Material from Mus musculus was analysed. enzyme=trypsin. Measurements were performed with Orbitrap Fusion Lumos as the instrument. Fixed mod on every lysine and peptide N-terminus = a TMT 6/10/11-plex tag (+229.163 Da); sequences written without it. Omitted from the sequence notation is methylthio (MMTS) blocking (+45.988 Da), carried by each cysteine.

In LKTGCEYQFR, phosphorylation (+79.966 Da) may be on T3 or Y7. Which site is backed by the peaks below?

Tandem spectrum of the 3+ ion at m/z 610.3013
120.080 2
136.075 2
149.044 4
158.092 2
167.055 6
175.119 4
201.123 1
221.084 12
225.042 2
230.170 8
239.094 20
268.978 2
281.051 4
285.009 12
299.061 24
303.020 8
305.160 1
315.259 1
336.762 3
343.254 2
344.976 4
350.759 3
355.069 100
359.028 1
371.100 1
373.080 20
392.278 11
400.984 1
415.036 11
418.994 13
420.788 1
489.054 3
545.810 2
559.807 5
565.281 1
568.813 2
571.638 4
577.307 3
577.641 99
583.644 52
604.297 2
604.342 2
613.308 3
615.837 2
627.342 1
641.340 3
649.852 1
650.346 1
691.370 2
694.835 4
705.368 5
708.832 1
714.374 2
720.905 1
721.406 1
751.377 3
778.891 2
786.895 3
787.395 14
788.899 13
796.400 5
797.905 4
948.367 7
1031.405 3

Modification at T3 explains y4 at 613.308 and y7 at 948.367; modification at Y7 does not. The modified residue is T3: LKT(ph)GCEYQFR.

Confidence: 99%
Marked peaks:
- 120.080: imm. F
- 136.075: imm. Y
- 158.092: y1-17
- 175.119: y1
- 230.170: cleaved tag
- 305.160: y2-17
- 315.259: a1
- 343.254: b1
- 350.759: b2^2
- 392.278: b3-98^2
- 420.788: b4-98^2
- 559.807: b6-98^2
- 577.641: precursor-98^3
- 604.297: precursor-18^3
- 613.308: y4
- 641.340: b7-98^2
- 694.835: y9-98^2
- 705.368: b8-98^2
- 948.367: y7
- 1031.405: y8-98